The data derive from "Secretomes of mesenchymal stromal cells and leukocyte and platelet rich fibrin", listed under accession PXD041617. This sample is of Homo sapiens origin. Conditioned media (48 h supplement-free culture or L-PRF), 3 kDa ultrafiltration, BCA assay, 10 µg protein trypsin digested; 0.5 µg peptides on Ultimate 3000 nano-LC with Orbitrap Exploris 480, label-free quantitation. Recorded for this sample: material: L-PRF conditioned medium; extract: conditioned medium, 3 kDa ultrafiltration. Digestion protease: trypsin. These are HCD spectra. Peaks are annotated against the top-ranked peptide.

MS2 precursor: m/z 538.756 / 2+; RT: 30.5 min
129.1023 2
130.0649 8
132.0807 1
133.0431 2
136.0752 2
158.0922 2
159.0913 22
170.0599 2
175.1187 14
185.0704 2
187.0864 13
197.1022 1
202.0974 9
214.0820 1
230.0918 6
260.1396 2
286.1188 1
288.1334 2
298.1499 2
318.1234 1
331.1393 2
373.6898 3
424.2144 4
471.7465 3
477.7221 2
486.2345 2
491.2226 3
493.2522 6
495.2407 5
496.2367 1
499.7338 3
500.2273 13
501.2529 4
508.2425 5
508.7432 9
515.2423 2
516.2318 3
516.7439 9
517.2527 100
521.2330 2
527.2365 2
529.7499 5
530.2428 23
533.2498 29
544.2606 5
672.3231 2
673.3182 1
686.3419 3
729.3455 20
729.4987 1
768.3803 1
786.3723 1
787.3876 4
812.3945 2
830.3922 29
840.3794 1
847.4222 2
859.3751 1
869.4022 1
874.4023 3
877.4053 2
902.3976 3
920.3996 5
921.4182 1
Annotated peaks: 175.1187: y1 +R, 533.2498: y4 +PTC(cam), 373.6898: y6²⁺ +GR, 847.4222: y7 +T, 424.2144: y7²⁺, 230.0918: b1 +(carb)-W, 331.1393: b2 +T, 544.2606: b4 +GR, 902.3976: b7 +PTC(cam), 158.0922: y1-NH3, 318.1234: y2-NH3, 515.2423: y4-H2O, 672.3231: y5-NH3, 729.3455: y6-NH3, 830.3922: y7-NH3, 527.2365: b4-NH3, 202.0974: a1, 874.4023: a7, 529.7499: precursor-H2O²⁺, 530.2428: precursor-NH3²⁺, 133.0431: C(cam) immonium, 159.0913: W immonium
Call: (carb)-WTGRPTC(cam)R
Match confidence: 90%
Modifications: carbamylation on the N-terminus and carbamidomethylation on C7
Formula: C44H69N17O13S
Calculated monoisotopic mass: 1075.4981 Da
Share of listed intensity explained: 44%
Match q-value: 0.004
Species: Homo sapiens
Measured neutral mass: 1075.497 Da
Stretches of unproven order: G3-R4, P5-C7